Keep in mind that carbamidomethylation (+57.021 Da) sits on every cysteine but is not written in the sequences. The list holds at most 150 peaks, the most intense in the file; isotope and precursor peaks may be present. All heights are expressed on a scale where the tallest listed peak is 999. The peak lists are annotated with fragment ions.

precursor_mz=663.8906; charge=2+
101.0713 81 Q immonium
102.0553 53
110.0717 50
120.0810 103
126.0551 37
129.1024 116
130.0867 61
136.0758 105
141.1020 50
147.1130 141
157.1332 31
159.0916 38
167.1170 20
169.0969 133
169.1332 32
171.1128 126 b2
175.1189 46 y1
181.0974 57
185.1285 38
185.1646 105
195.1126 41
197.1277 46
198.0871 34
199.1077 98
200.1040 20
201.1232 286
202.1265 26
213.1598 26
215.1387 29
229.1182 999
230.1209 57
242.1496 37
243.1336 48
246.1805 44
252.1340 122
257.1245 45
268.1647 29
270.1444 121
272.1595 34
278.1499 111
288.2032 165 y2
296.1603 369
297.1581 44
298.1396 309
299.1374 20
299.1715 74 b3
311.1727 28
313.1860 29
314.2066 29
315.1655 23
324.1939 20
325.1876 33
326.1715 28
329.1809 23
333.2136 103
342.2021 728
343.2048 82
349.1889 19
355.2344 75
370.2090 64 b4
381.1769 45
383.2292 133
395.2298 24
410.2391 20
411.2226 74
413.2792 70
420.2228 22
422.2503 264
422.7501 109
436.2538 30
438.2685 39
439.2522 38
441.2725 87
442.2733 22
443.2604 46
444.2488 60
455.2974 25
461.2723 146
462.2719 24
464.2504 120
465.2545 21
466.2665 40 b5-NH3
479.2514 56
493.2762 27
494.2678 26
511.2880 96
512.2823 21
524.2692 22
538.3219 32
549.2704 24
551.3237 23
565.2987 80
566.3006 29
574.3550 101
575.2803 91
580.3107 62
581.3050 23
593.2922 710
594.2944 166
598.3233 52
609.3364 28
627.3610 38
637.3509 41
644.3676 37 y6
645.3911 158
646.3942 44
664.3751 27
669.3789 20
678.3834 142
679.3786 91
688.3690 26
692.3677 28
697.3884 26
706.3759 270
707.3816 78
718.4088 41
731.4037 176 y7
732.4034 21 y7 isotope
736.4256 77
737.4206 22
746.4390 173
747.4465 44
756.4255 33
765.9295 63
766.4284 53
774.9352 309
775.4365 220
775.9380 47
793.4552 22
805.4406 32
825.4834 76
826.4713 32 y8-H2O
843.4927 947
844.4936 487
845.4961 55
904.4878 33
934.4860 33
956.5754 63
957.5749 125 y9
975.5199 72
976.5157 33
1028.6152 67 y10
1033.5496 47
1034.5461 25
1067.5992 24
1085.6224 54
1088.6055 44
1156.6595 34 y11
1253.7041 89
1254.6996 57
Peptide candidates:
1) LGQALLSAVADIR - 0.90
Modified residues: none
Formula: C58H103N17O18
Error: -0.0 ppm
Matched intensity: 8%
Bonds covered: 7 of 12
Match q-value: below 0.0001
Species: Mus musculus
Measured neutral mass: 1325.767 Da
Order taken from the database: L1-G2, A8-D11
Likely also present: VELVPPTPAEIPTAIQSVK (3+, m/z 663.71): y1 147.11, b2 229.12, y2 246.18, y3 333.21, b3 342.20, b4 441.27, y4 461.27, b5 538.32, y5 574.36, y6 645.39, b7 736.43, y7 746.44, y8 843.49, y9 956.58, b10 1033.55, y10 1085.62, y12 1253.70

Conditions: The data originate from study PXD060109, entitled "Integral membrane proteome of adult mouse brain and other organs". Sampled organism(s): Mus musculus. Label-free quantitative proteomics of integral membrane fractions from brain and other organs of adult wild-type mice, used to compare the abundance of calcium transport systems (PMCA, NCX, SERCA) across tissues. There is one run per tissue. The sample: genotype: wild type; material: kidney; extract: integral membrane fraction (carbonate-extracted); time: adult. Enzymatic digestion was performed using trypsin.